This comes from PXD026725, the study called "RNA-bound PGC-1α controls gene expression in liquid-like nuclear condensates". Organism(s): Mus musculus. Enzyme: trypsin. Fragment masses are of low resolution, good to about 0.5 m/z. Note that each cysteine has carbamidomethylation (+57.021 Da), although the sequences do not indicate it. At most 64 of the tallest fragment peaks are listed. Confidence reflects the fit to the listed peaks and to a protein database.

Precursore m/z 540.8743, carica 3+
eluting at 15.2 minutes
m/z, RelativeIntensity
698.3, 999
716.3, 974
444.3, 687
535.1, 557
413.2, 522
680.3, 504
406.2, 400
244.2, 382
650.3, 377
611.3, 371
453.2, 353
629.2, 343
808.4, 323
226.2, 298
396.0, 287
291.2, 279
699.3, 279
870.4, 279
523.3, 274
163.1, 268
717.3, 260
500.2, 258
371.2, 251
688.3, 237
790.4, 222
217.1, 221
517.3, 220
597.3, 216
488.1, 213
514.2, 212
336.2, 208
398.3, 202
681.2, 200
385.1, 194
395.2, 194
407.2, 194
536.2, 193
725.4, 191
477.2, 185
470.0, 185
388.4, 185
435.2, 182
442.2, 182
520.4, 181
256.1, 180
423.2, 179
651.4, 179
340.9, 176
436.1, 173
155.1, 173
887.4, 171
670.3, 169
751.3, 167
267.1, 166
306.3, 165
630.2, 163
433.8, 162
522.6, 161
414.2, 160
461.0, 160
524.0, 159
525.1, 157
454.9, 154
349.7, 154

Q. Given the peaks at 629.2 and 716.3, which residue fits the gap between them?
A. Spacing 87.1 -> serine (S), residue mass 87.0.

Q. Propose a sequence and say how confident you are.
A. {"CDHESSPGTDEDKSG": 0.99}

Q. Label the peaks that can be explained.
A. {"b6-H2O": 698.3, "b6": 716.3, "b3": 413.2, "y4": 406.2, "y6": 650.3, "y9++": 453.2, "b5": 629.2, "y8": 808.4, "y3": 291.2, "b6-H2O iso1": 699.3, "b8": 870.4, "y2": 163.1, "b6 iso1": 717.3, "a6": 688.3, "y5-H2O": 517.3, "a4": 514.2, "b7-H2O++": 398.3, "b3-H2O": 395.2, "y6 iso1": 651.4, "y7": 751.3, "b5 iso1": 630.2, "b3 iso1": 414.2}

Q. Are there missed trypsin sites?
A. Missed after K13; count 1.

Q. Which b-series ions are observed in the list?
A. b3, b5, b6 and b8.

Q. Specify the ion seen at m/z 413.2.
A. The ion at m/z 413.2 is b3, corresponding to the first 3 residues (CDH), charge 1+.